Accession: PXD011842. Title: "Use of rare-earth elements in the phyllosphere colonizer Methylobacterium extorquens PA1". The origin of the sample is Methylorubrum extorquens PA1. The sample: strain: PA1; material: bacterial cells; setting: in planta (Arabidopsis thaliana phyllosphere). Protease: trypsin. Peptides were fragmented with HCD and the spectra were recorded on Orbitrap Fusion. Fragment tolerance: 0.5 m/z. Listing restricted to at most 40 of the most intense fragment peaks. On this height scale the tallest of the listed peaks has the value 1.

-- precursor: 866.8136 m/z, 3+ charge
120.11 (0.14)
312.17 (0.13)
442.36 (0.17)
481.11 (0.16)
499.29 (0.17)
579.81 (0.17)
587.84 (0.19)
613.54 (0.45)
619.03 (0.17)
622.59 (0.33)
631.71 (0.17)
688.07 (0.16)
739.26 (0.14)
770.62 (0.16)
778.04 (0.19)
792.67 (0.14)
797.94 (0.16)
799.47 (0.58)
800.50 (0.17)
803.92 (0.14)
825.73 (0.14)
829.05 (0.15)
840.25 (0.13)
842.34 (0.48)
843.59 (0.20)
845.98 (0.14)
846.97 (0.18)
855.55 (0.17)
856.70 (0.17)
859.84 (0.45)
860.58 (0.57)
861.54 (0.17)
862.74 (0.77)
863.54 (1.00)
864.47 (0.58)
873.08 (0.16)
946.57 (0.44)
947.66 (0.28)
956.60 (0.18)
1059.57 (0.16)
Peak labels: imm(F) 120.11, b6++ 312.17, y4 442.36, b10++ 481.11, y5 499.29, b12++ 587.84, y6 613.54, b6 or b13-H2O++ 622.59, b13++ 631.71, b14-H2O++ 688.07, b15++ 770.62, b8 792.67, y8 799.47, y8 M+1 800.50, b9 863.54, b9 M+1 864.47, y9 946.57, y9 M+1 947.66, y10 1059.57
Putative IDs:
  RPIAALGLAPLTSMFLFGENGPGLR - almost certain
Modified residues: none
Formula: C119H192N32O31S
Measured neutral mass: 2597.419 Da
Order taken from the database: R1-L6, G7-L8, L11-T12, M14-F15, G18-E19, P22-R25